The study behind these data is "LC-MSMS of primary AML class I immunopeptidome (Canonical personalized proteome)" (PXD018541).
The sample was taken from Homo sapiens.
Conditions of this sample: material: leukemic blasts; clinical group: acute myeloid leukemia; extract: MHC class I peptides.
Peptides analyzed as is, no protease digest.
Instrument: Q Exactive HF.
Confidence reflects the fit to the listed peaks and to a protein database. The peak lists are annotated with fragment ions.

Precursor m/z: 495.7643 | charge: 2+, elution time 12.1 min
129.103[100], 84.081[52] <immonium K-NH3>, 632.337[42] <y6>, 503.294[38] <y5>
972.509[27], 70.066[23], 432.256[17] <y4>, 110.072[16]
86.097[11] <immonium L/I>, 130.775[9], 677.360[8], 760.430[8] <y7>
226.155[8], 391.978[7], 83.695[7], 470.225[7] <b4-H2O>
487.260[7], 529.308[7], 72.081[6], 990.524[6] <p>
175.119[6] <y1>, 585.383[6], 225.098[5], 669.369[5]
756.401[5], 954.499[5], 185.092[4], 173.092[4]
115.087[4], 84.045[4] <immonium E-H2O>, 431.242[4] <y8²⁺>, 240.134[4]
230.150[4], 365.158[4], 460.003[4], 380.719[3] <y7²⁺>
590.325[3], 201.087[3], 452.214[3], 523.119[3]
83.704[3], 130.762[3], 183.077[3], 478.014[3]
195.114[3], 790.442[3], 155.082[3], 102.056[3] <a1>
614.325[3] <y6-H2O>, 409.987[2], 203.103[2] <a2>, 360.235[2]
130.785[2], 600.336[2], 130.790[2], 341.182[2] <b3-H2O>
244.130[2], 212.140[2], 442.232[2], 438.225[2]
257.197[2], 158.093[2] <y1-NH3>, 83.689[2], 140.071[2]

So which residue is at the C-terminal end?
That is arginine (R).

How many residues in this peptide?
The peptide is 9 residues long.

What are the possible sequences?
ETKEAGSLR (confidence 99%)

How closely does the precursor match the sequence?
Expected m/z 495.7644; deviation -0.1 ppm.

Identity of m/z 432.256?
Peak at m/z 432.256, assigned y4: the last 4 residues (GSLR), charge 1+.